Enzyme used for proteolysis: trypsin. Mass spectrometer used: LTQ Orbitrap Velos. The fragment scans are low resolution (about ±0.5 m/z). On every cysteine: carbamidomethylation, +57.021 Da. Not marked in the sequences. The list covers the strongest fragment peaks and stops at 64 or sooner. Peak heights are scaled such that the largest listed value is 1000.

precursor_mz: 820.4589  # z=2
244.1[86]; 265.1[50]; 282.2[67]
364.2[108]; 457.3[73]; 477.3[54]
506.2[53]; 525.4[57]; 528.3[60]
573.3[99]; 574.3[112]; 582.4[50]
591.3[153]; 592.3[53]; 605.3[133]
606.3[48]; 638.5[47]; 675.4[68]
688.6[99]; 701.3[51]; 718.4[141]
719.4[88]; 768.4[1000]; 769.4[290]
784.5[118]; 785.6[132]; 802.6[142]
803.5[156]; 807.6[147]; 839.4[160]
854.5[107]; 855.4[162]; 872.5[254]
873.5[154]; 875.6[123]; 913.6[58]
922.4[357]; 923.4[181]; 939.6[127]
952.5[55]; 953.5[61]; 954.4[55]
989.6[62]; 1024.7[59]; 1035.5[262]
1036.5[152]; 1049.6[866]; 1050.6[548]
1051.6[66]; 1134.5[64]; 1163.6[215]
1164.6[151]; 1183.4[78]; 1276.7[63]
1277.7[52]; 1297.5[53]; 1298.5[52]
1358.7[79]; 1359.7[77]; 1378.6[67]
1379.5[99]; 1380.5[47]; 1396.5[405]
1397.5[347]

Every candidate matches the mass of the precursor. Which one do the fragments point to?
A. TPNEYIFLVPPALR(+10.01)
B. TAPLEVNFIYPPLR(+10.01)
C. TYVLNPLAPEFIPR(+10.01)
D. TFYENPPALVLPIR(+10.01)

Option: C; peptide: TYVLNPLAPEFIPR(+10.01).

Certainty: 0.99
Fragment annotation: 768.4 -> y6 | 1049.6 -> y9 | 1050.6 -> y9 isotope | 769.4 -> y6 isotope | 872.5 -> b8 | 1163.6 -> y10 | 855.4 -> b8-NH3 | 839.4 -> y7 | 873.5 -> b8 isotope | 591.3 -> b5 | 1164.6 -> y10 isotope | 784.5 -> b7-NH3 | 574.3 -> b5-NH3 | 364.2 -> b3 | 854.5 -> b8-H2O | 573.3 -> b5-H2O | 688.6 -> y12^2 | 1358.7 -> b12 | 1359.7 -> b12 isotope | 282.2 -> y2 | 1276.7 -> y11 | 477.3 -> b4 | 592.3 -> b5 isotope | 1277.7 -> y11 isotope | 582.4 -> y10^2